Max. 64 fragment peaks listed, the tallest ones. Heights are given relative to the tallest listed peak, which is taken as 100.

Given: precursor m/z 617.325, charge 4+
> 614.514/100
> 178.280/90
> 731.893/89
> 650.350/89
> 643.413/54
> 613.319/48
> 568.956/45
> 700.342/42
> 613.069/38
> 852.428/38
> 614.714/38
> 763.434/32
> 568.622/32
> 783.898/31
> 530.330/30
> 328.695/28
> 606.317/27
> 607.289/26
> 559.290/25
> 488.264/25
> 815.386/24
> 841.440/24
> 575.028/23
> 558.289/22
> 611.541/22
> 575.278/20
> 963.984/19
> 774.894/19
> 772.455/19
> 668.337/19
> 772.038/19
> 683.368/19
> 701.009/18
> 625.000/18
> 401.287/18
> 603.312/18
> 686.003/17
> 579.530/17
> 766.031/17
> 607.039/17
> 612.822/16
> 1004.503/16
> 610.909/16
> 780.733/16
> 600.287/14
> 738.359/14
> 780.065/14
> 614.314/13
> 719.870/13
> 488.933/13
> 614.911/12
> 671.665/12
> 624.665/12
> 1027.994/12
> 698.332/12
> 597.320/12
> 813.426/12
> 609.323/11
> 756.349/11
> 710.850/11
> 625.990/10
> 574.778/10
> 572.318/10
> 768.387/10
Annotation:
650.350  y_6
763.434  y_7 +I
683.368  y_12++
731.893  y_13++ +P
488.264  y_13+++
813.426  y_14++ +Y
1027.994  y_18++
780.065  y_21+++ +GLI
841.440  b_8
1004.503  b_9 +Y
719.870  b_13++
783.898  b_14++ +Q
852.428  b_15++ +H
568.622  b_15+++
606.317  b_16+++ +I
668.337  b_18+++ +GE
774.894  b_14-H2O++
612.822  parent-H2O++++
613.069  parent-NH3++++
568.956  b_15+++ 13C
613.319  parent-NH3++++ 13C
Candidate: KGLIEGENYPHLSQHIGEFLGK
Posterior probability: 99%
Modifications: none
Calculated monoisotopic mass: 2465.2703 Da
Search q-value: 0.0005
Organism: Bacillus subtilis
Observed mass: 2465.271 Da

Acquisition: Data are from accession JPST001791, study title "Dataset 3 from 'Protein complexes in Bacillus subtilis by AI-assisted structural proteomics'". This one is from Bacillus subtilis subsp. subtilis str. 168. The sample: strain: 168; material: cells, soluble proteome; treatment: in-cell crosslinking with DSSO; extract: crosslinked peptides enriched by cation exchange and size exclusion chromatography. Proteolytic enzyme: trypsin. What were the spectra measured on? Orbitrap Fusion Lumos.